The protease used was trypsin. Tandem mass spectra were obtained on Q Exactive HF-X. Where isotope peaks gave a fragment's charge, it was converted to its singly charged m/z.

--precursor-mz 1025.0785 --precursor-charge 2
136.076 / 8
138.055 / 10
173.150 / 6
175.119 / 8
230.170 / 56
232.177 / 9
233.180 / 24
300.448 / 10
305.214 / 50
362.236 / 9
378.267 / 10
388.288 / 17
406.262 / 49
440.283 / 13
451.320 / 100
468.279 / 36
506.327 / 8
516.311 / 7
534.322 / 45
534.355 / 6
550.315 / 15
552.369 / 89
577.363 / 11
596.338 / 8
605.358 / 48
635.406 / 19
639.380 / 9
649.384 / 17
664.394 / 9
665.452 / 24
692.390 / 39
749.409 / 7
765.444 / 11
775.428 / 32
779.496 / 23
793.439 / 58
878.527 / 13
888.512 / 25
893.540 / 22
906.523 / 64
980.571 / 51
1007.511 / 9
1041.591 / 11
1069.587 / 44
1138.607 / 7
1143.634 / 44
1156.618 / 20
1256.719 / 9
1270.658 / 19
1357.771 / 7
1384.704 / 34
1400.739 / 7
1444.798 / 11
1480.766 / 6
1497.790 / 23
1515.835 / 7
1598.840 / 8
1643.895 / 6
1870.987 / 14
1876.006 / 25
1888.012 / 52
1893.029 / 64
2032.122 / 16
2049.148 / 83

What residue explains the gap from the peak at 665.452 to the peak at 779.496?
Gap 114.044: asparagine (N), residue mass 114.043.

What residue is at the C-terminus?
K, lysine.

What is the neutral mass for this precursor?
By the relation M = (m/z − 1.00728) × 2, M is 2048.142 Da.

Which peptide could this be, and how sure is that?
1. (+304.21)-TQASTLYSNNITK(+304.21), 99%

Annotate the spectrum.
* 136.076 = immonium Y
* 305.214 = intact tag
* 378.267 = a1
* 406.262 = b1
* 451.320 = y1
* 506.327 = a2
* 516.311 = b2-H2O
* 534.322 = b2
* 534.355 = y2-H2O
* 552.369 = y2
* 577.363 = a3
* 605.358 = b3
* 664.394 = a4
* 665.452 = y3
* 692.390 = b4
* 749.409 = y11-H2O(2+)
* 765.444 = a5
* 775.428 = b5-H2O
* 779.496 = y4
* 793.439 = b5
* 878.527 = a6
* 888.512 = b6-H2O
* 893.540 = y5
* 906.523 = b6
* 980.571 = y6
* 1041.591 = a7
* 1069.587 = b7
* 1138.607 = b8-H2O
* 1143.634 = y7
* 1156.618 = b8
* 1256.719 = y8
* 1270.658 = b9
* 1357.771 = y9
* 1384.704 = b10
* 1444.798 = y10
* 1480.766 = b11-NH3
* 1497.790 = b11
* 1515.835 = y11
* 1598.840 = b12
* 1643.895 = y12
* 2049.148 = parent

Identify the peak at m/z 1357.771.
m/z 1357.771, ion y9, the last 9 residues (TLYSNNITK), charge 1+.